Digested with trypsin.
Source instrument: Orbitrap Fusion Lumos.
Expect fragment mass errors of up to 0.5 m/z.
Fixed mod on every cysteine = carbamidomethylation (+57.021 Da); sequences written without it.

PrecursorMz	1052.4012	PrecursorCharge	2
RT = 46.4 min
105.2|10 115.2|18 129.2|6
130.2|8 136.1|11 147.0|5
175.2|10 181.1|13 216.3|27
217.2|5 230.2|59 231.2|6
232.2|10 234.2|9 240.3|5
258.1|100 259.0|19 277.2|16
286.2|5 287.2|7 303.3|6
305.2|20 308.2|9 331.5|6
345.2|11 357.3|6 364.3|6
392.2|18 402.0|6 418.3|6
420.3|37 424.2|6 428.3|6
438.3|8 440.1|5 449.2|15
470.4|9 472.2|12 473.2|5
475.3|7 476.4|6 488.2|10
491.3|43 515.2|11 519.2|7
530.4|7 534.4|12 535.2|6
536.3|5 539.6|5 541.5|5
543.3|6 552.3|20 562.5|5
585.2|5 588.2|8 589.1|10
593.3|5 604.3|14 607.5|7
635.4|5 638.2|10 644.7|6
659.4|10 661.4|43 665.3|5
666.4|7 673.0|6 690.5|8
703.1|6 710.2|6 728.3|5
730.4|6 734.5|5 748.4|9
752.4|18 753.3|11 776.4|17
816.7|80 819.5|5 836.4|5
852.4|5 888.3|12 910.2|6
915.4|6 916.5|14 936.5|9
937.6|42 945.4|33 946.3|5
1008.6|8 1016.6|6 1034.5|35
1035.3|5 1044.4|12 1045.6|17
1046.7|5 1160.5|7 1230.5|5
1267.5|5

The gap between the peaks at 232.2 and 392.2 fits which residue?
It works out to 160.0, which fits cysteine (C) with carbamidomethylation (residue mass 160.0).

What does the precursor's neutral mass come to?
2102.788 Da, i.e. (m/z − 1.00728) × 2.

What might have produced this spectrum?
1) SQPCPCGSADEYSLCCGR 0.99

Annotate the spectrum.
136.1 [immonium Y], 175.2 [y1], 216.3 [b2], 232.2 [y2], 392.2 [y3], 534.4 [y4-H2O], 552.3 [y4 or b5-H2O], 659.4 [y11^2+], 665.3 [y5], 730.4 [b6], 752.4 [y6], 753.3 [y6 isotope], 816.7 [y14^2+], 915.4 [y7], 945.4 [b9], 946.3 [b9 isotope], 1044.4 [y8], 1230.5 [y10]

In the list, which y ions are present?
y1, y2, y3, y5, y6, y7, y8, y10, y11 and y14.

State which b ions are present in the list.
b2, b6 and b9.

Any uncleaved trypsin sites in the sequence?
No.

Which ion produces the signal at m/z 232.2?
Assignment for m/z 232.2: y2, i.e. the last 2 residues (GR), charge 1+.